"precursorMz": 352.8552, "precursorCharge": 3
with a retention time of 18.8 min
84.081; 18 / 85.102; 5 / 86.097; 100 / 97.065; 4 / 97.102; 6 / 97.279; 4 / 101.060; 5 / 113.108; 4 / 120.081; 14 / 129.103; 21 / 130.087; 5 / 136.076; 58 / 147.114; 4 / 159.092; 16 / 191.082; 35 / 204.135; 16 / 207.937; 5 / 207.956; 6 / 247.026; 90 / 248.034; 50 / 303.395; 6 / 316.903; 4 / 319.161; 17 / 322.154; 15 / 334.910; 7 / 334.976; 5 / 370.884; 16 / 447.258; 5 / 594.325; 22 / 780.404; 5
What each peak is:
147.11: y1 +K
204.14: y2 +G
319.16: y3 +D
447.26: y4 +K
594.33: y5 +F
780.40: y6 +W
129.10: y1-H2O
130.09: y1-NH3
84.08: imm(K-NH3)
86.10: imm(L/I)
120.08: imm(F)
136.08: imm(Y)
159.09: imm(W)
Peptide matches:
1. IYWFKDGK (confidence 0.99)
Molecular formula: C53H73N11O12
Mass error: -0.2 ppm
Bond coverage: 6 of 7
Protein: Palladin (PALLD, Q8WX93)
Neutral mass: 1055.544 Da
Residues whose order the peaks leave open: I1-Y2

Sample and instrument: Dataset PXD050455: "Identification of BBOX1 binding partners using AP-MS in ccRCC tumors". Sample: Homo sapiens. Recorded for this sample: material: cell-derived xenograft tumor; extract: HA-agarose immunoprecipitate, tryptic digest. Digestion: trypsin. Peptides were fragmented with HCD and the spectra were recorded on Q Exactive HF.